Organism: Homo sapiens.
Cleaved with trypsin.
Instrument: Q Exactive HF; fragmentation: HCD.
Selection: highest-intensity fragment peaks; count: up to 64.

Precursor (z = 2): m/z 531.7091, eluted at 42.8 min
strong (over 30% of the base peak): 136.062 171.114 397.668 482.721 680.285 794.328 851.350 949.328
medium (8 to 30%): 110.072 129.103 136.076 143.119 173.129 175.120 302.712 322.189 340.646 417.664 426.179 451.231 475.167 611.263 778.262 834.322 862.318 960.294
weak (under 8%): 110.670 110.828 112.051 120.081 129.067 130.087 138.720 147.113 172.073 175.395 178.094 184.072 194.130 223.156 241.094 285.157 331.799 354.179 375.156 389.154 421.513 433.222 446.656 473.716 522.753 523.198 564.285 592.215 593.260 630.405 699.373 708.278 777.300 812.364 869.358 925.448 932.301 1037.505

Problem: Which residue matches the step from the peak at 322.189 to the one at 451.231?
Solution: The observed gap, 129.042, agrees with the residue mass of glutamate (E), 129.043.

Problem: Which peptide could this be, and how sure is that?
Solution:
1. LGNS[+79.9663]C[+57.0215]EFR (99%)

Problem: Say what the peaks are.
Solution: F immonium at 120.081; a2 at 143.119; b2 at 171.114; GN internal at 172.073; y1 at 175.120; b3 at 285.157; y2 at 322.189; y5-98^2+ at 340.646; b4-98 at 354.179; y6-98^2+ at 397.668; y7-98^2+ at 426.179; y3-18 at 433.222; y6^2+ at 446.656; y3 at 451.231; y7^2+ at 475.167; parent-98^2+ at 482.721; parent-17^2+ at 523.198; y4 at 611.263; y5-98 at 680.285; y5 at 778.262; y6-98 at 794.328; y7-98 at 851.350; y7-17 at 932.301; y7 at 949.328

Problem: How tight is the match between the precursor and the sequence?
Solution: The theoretical m/z is 531.7073, which gives an error of +3.3 ppm.